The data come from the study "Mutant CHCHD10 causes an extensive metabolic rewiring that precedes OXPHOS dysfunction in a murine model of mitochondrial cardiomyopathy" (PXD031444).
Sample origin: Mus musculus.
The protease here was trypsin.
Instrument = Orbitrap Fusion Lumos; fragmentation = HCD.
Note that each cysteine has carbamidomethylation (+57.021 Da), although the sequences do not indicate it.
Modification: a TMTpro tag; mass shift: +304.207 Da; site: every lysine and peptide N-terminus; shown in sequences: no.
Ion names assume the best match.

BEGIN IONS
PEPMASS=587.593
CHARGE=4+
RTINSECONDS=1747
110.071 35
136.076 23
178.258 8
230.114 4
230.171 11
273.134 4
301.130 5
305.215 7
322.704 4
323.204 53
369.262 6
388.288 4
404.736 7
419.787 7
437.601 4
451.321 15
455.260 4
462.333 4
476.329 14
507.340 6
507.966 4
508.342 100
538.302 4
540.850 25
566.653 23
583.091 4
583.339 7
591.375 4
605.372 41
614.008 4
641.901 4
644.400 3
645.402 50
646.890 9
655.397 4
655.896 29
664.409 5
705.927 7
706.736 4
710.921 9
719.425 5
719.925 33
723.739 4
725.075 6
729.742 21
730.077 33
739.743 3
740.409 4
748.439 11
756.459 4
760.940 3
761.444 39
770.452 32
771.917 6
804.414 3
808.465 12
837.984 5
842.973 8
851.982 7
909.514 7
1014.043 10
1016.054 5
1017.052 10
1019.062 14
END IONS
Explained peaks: 110.07 is imm(H) | 136.08 is imm(Y) | 230.11 is internal-TQ | 273.13 is internal-YH-CO | 301.13 is internal-YH | 305.22 is cleaved tag | 323.20 is y3^2 | 369.26 is b1^2 | 404.74 is y4^2 | 419.79 is b2^2 | 451.32 is y1 | 455.26 is y5^2 | 476.33 is b3^2 | 508.34 is y2 | 540.85 is b4^2 | 583.09 is precursor-H2O^4 | 583.34 is precursor-NH3^4 | 605.37 is b5^2 | 614.01 is b10^3 | 645.40 is y3 | 646.89 is b6-H2O^2 | 655.90 is b6^2 | 710.92 is b7-H2O^2 | 719.93 is b7^2 | 761.44 is b8-H2O^2 | 770.45 is b8^2 | 808.47 is y4 | 842.97 is b9-H2O^2 | 851.98 is b9^2 | 909.51 is y5
Interpretation: KTLEETQTYHGK
Assignment confidence: 99%
Could also be: -
Formula: C86[13C]21H174N20[15N]6O31 | Calculated mass: 2346.3365 Da | Backbone bonds with an ion: 11 of 11 | Observed mass: 2346.343 Da | Order not shown by the fragments: none